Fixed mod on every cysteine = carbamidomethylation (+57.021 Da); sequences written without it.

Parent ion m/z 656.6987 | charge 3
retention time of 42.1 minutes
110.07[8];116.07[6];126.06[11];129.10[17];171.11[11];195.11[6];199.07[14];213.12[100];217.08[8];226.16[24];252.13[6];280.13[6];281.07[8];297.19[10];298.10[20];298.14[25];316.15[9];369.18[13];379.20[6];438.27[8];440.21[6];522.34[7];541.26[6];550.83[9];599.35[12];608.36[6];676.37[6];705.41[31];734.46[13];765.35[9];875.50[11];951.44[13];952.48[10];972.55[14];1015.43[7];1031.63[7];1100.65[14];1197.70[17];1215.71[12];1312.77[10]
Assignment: ESVAATPPPSPSLPAKPKPP
Estimated confidence: very high, 99%
Precursor mass error: +0.8 ppm | Backbone bonds with an ion: 11 of 19 | Source protein: Low-density lipoprotein receptor-related protein 2 (LRP2, P98164) | Residues: 4607-4626 | Organism: Homo sapiens | Precursor neutral mass: 1967.074 Da
Marked peaks:
116.07	y1
171.11	y3++
195.11	y2-H2O
199.07	b2-H2O
213.12	y2
217.08	b2
226.16	int(KP)
297.19	int(PAK)
298.14	b3-H2O
316.15	b3
369.18	b4-H2O
379.20	int(PPPS)
438.27	y4
440.21	b5-H2O
522.34	int(PAKPK)
541.26	b6-H2O
550.83	y11-H2O++
599.35	y12-H2O++
608.36	y12++
705.41	y14++
734.46	y7
1031.63	y10
1100.65	y11-H2O
1197.70	y12-H2O
1215.71	y12
1312.77	y13

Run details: The sample was sourced from Homo sapiens. The sample: material: kidney tissue; method: LC-MS/MS, Q Exactive HF. Fragmentation by HCD.